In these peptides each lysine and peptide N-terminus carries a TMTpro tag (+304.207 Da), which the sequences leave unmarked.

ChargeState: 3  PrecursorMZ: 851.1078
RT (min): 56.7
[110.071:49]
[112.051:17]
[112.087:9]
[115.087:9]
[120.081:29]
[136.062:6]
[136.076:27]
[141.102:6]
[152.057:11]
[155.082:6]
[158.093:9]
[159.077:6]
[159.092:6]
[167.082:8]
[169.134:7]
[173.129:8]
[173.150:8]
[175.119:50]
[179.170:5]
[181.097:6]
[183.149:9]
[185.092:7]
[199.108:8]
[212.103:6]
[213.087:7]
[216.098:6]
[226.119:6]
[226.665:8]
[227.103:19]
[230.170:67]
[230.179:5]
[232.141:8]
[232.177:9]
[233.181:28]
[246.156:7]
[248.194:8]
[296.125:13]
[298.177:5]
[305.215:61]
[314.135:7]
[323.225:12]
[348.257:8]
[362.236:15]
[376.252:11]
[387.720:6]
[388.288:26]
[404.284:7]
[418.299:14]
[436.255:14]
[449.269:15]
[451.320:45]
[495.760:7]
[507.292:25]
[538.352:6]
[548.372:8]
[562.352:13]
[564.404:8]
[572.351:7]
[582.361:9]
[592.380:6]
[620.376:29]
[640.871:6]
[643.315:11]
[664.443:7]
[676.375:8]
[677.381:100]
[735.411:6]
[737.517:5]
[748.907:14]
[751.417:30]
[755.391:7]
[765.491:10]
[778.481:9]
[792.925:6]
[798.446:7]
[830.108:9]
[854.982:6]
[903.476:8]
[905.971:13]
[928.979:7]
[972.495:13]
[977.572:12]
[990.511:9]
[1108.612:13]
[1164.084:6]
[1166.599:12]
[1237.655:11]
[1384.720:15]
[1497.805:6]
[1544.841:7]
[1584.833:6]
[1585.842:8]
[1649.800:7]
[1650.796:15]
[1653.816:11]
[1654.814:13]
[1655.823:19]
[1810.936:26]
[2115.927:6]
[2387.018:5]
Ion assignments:
112.087: imm(R-NH3)
120.081: imm(F)
158.093: y1-NH3
175.119: y1
296.125: int(PES-H2O)
305.215: tag ion
314.135: int(PES)
362.236: b1
449.269: b2
562.352: b3
664.443: y3
677.381: b4
765.491: y4
903.476: b6
972.495: b7-H2O
990.511: b7
1108.612: y7-CH4SO
1237.655: y8-CH4SO
1384.720: y9-CH4SO
1497.805: y10-CH4SO
1584.833: y11-CH4SO
1585.842: y11-CH4SO iso1
1810.936: y13-CH4SO
Hits:
1. GSLDPESIFEM[Oxidation]METGKR [0.50]
2. GSLDPESIFEMM[Oxidation]ETGKR [0.45]
These differ only in where the modification sits.
Source protein: Exosome complex component RRP42 (EXOSC7, Q15024)
Protein's organism: Homo sapiens
Precursor neutral mass: 2550.302 Da

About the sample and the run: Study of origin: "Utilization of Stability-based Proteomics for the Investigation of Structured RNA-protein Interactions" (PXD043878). Sample species: Homo sapiens. Recorded for this sample: strain: LNCaP; material: nuclear lysate. Protease: trypsin. The measurements used Orbitrap Exploris 480 as the mass spectrometer and HCD for fragmentation.